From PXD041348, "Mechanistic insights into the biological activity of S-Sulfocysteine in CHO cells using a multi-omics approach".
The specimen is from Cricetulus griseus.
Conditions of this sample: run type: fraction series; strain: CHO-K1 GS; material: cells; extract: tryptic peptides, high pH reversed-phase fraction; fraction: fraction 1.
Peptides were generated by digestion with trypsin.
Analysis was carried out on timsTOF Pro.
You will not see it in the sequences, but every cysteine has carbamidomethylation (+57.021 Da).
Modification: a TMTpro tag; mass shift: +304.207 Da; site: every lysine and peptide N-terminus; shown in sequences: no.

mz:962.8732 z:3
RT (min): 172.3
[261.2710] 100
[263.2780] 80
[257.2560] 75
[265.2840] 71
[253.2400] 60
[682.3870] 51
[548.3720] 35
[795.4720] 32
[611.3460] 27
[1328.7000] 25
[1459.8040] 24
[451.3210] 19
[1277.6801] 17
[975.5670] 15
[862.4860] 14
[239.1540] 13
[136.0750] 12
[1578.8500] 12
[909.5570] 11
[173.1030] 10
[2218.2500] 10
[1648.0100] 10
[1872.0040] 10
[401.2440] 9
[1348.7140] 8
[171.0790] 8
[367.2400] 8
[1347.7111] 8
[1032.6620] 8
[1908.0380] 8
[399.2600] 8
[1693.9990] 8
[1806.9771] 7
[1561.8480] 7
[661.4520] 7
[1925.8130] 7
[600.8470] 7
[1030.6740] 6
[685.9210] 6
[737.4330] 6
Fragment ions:
ion	m/z
y1 +K	451.3210
y2 +C	611.3460
y3 +A	682.3870
y4 +L	795.4720
b5	862.4860
b6 +I	975.5670
b9 +SNT	1277.6801
b12 +SIT	1578.8500
b14 +DI	1806.9771
b15 +T	1908.0380
b10-NH3	1347.7111
b11-H2O	1459.8040
b12-NH3	1561.8480
internal ITAL	399.2600
b10-NH3 M+1	1348.7140
Best candidate: LESLDISNTSITDITALLACK
Reliability: 99%
PTMs: only the fixed ones | Chemical formula: C113[13C]14H218N26[15N]4O42S | Calculated mass: 2885.5917 Da | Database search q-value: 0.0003 | Stretches of unproven order: L1-D5, S7-T9, S10-T12, D13-I14, A16-L17